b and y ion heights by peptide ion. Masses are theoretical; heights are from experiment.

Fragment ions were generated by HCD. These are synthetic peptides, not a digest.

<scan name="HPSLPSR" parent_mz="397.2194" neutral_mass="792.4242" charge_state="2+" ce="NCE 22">
<MZ>328.690 656.373 235.119 559.320 359.204 472.288 175.119</MZ>
<I>100 95 41 41 7 7 2</I>
<assignment>"y6++" "y6+" "b2+" "y5+" "y3+" "y4+" "y1+"</assignment>
</scan>

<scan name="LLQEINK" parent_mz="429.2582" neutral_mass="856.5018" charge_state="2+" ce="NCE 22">
<MZ>631.341 227.175 744.425 503.282 372.716 316.174 261.156 355.234 374.240 484.277 147.113 597.361</MZ>
<I>100 34 24 14 9 8 6 4 4 3 2 1</I>
<assignment>"y5+" "b2+" "y6+" "y4+" "y6++" "y5++" "y2+" "b3+" "y3+" "b4+" "y1+" "b5+"</assignment>
</scan>

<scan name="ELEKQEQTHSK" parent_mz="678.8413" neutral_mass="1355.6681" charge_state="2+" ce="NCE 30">
<MZ>857.411 493.257 729.353 234.145 557.778 985.506 1114.549 243.134 614.320 605.789 371.204 600.310 1123.538 472.251 986.479 562.273 628.330 147.113 372.177 757.373 885.431 1210.570</MZ>
<I>100 81 81 71 58 55 45 42 39 35 32 29 29 26 23 19 16 13 13 13 6 3</I>
<assignment>"y7+" "y8++" "y6+" "y2+" "y9++" "y8+" "y9+" "b2+" "y10++" "b10++" "y3+" "y5+" "b9+" "y4+" "b8+" "b9++" "b5+" "y1+" "b3+" "b6+" "b7+" "b10+"</assignment>
</scan>

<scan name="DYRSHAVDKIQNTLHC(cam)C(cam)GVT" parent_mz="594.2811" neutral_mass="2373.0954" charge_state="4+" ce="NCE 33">
<MZ>120.066 719.330 110.071 593.636 365.667 536.762 593.304 330.148 700.323 472.715 647.309 889.950 646.979 821.421 415.201 659.290 944.422 657.333 829.395 714.355 764.879 1078.492 219.134 730.327 510.255 435.199 752.353 969.966 522.231 547.950 970.459 1072.517</MZ>
<I>100 44 25 24 22 22 22 21 18 16 16 16 15 14 11 10 9 8 8 6 6 6 5 5 4 3 3 3 2 2 2 2</I>
<assignment>"y1+" "b18+++" "imm H" "b15+++" "b6++" "b9++" "b10++" "b5++" "b17+++" "b8++" "y17+++" "b15++" "b16+++" "b14++" "b7++" "b5+" "b8+" "b11++" "b7+" "b12++" "b13++" "b18++" "y2+" "b6+" "b13+++" "b3+" "b19+++" "b16++" "b4+" "b14+++" "y17++" "b9+"</assignment>
</scan>

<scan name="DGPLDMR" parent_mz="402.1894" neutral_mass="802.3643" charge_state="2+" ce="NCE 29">
<MZ>306.159 316.165 421.186 534.270 631.323 175.119 173.056 270.108 344.676 688.345</MZ>
<I>100 99 72 61 29 12 9 8 6 3</I>
<assignment>"y2+" "y5++" "y3+" "y4+" "y5+" "y1+" "b2+" "b3+" "y6++" "y6+"</assignment>
</scan>

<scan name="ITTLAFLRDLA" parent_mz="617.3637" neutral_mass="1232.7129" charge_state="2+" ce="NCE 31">
<MZ>805.457 734.420 1019.588 316.187 918.541 215.139 587.351 1120.636 474.267 1031.588 429.271 500.308 516.298 203.139 403.232 916.561 647.376</MZ>
<I>100 62 57 46 46 42 21 19 15 10 4 4 4 2 2 2 1</I>
<assignment>"y7+" "y6+" "y9+" "b3+" "y8+" "b2+" "y5+" "y10+" "y4+" "b9+" "b4+" "b5+" "b9++" "y2+" "y7++" "b8+" "b6+"</assignment>
</scan>

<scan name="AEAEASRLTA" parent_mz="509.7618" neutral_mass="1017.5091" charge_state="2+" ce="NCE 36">
<MZ>818.437 201.087 618.357 747.400 547.320 272.124 191.103 715.337 929.469 460.288 947.479 828.421 401.167</MZ>
<I>100 86 67 48 25 14 7 6 6 4 4 3 2</I>
<assignment>"y8+" "b2+" "y6+" "y7+" "y5+" "b3+" "y2+" "b7+" "b9+" "y4+" "y9+" "b8+" "b4+"</assignment>
</scan>

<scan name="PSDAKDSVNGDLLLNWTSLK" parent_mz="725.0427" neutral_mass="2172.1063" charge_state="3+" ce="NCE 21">
<MZ>861.483 600.281 656.823 748.399 543.739 713.365 974.567 347.229 634.356</MZ>
<I>100 80 80 80 60 60 60 20 20</I>
<assignment>"y7+" "b12++" "b13++" "y6+" "b11++" "b14++" "y8+" "y3+" "y5+"</assignment>
</scan>

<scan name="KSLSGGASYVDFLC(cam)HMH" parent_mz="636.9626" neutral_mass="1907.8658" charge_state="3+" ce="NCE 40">
<MZ>156.077 688.362 287.117 424.176 584.207 851.426 601.330 959.386 697.291 844.359 1065.521 530.293 1058.455 216.134 349.149 329.218 416.250 422.683 212.592 292.607 344.685 480.197 950.494 1212.589 1221.518</MZ>
<I>100 41 36 36 36 23 20 20 18 11 10 8 7 6 6 5 4 4 2 2 2 2 2 1 1</I>
<assignment>"y1+" "b8+" "y2+" "y3+" "y4+" "b9+" "b7+" "y7+" "y5+" "y6+" "b11+" "b6+" "y8+" "b2+" "y5++" "b3+" "b4+" "y6++" "y3++" "y4++" "b8++" "y7++" "b10+" "b12+" "y9+"</assignment>
</scan>

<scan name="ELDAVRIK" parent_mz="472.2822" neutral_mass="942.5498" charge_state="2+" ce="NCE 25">
<MZ>701.430 586.404 351.219 515.366 416.298 407.761 243.134 293.705 147.113 358.161 260.197 797.452 429.198 684.367 814.515</MZ>
<I>100 30 25 25 24 23 21 17 10 6 5 5 3 3 3</I>
<assignment>"y6+" "y5+" "y6++" "y4+" "y3+" "y7++" "b2+" "y5++" "y1+" "b3+" "y2+" "b7+" "b4+" "b6+" "y7+"</assignment>
</scan>

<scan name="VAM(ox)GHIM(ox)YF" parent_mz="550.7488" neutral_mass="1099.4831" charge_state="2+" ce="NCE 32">
<MZ>166.086 772.348 329.150 386.678 171.113 625.313 1001.422 930.385 935.411 512.229 783.349 313.160 476.185 726.328 318.148 501.215 589.269 375.170 468.209</MZ>
<I>100 85 57 51 45 36 33 30 29 26 18 13 7 7 6 5 3 2 2</I>
<assignment>"y1+" "b7+" "y2+" "b7++" "b2+" "b6+" "y8+" "y7+" "b8+" "b5+" "y6+" "b6++" "y3+" "y5+" "b3+" "y8++" "y4+" "b4+" "b8++"</assignment>
</scan>

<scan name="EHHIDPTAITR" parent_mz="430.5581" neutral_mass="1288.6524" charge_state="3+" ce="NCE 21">
<MZ>329.698 658.388 460.288 561.336 316.643 632.279 389.251 404.168 276.167 365.169 415.693 267.109 451.212 507.754 175.119 512.283 517.252 195.129 230.648 281.171 773.415 443.753 580.812 901.416</MZ>
<I>100 68 60 55 54 41 31 15 14 10 10 6 6 5 4 4 4 3 3 3 3 2 2 2</I>
<assignment>"y6++" "y6+" "y4+" "y5+" "b5++" "b5+" "y3+" "b3+" "y2+" "b6++" "b7++" "b2+" "b8++" "b9++" "y1+" "y9++" "b4+" "y3++" "y4++" "y5++" "y7+" "y8++" "y10++" "b8+"</assignment>
</scan>

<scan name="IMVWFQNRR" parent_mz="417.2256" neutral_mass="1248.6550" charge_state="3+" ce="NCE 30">
<MZ>503.272 568.793 453.738 175.119 360.699 245.132 720.390 573.322 906.469</MZ>
<I>100 92 38 13 9 8 3 2 2</I>
<assignment>"y7++" "y8++" "y6++" "y1+" "y5++" "b2+" "y5+" "y4+" "y6+"</assignment>
</scan>

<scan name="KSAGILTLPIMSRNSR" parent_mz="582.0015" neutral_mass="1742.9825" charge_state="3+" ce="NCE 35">
<MZ>808.451 764.935 644.364 729.417 587.822 175.119 480.756 960.504 537.298 700.906 216.134 457.277 570.361 262.151 287.171 376.194 1073.588 1174.636</MZ>
<I>100 51 43 31 24 22 16 10 9 8 5 5 4 3 2 2 2 2</I>
<assignment>"y15++" "y14++" "y11++" "y13++" "y10++" "y1+" "y8++" "y8+" "y9++" "y12++" "b2+" "b5+" "b6+" "y2+" "b3+" "y3+" "y9+" "y10+"</assignment>
</scan>